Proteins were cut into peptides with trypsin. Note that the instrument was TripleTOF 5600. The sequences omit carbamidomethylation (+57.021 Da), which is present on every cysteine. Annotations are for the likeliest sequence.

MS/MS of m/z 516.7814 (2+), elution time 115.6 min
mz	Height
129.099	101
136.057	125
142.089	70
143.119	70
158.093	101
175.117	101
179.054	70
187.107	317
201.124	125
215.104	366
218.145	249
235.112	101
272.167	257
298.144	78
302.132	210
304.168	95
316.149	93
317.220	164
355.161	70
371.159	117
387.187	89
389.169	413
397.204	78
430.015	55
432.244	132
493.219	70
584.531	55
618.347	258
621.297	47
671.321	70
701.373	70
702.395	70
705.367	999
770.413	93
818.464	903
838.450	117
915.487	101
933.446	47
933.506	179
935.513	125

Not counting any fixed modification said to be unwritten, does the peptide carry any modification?
None to report.

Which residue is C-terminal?
Lysine, K.

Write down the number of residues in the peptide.
10 residues long.

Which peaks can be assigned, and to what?
317.220,y(3)+
432.244,y(4)+
618.347,y(6)+
705.367,y(7)+
818.464,y(8)+
933.506,y(9)+
215.104,b(2)+
201.124,y(2)-NH3+
915.487,y(9)-H2O+
397.204,b(4)-H2O+
187.107,a(2)+
316.149,internal DIS
389.169,internal SSVD

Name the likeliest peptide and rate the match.
VDISSVDVAK
Estimated probability: 99%
Other contenders: none

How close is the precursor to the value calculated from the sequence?
With a calculated m/z of 516.7822, the error comes to -1.6 ppm.